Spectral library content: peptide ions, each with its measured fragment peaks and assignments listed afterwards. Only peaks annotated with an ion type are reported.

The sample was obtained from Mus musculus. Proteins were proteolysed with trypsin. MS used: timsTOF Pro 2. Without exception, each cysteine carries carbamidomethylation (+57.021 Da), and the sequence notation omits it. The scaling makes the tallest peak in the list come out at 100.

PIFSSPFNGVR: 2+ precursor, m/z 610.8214
1010.507: 100.0% y9
863.435: 61.0% y8
689.369: 50.3% y6
776.398: 32.4% b7
1123.589: 24.0% y10
445.244: 13.0% b4
358.210: 12.3% b3
672.343: 12.2% y6-NH3
211.144: 11.2% b2
992.498: 10.7% y9-H2O
428.224: 9.6% y4-NH3
845.427: 6.7% y8-H2O
993.479: 6.3% y9-NH3
359.171: 5.6% int. PFN
759.372: 5.0% y7-NH3
Certainty: 99%